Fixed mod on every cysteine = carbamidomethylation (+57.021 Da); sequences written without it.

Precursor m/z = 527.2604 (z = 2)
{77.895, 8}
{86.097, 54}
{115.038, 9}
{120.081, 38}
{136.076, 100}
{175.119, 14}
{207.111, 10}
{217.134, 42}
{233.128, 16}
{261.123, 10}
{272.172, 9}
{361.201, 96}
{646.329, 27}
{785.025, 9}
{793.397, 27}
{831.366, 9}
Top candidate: YPFGLDWR
Estimated probability: 0.98
Molecular formula: C52H68N12O12; Intensity explained: 80%; Bonds covered: 4 of 7; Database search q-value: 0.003; Source protein: V-type proton ATPase subunit a (SMACR_08441, A0A8S8ZFZ8); Observed mass: 1052.506 Da; Order taken from the database: Y1-P2, G4-D6
Assignments:
* 86.097 = Imm-L/I
* 120.081 = Imm-F
* 136.076 = Imm-Y
* 175.119 = y1
* 233.128 = a2
* 261.123 = b2
* 361.201 = y2
* 646.329 = y5
* 793.397 = y6

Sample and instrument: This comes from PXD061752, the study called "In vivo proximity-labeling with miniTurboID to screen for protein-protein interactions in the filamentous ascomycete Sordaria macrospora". Derived from Sordaria macrospora. Proximity labeling (BioID) with a smaller miniTurboID biotin ligase was tested in the filamentous fungus Sordaria macrospora, using the STRIPAK interactor SCI1 as bait. Strains expressing SCI1-TurboID, SCI1-miniTurboID (complementing a sci1 deletion) or free TurboID (control) were grown in three biological replicates, and biotinylated proteins were enriched and identified by label-free LC-MS. Sample details: material: mycelium, biotin affinity-enriched proteins; medium: Biomalt maize medium. The peptides result from digestion with trypsin. The mass spectrometer used for acquisition was Q Exactive HF. Fragments with a clear isotope pattern were recalculated as singly charged ions.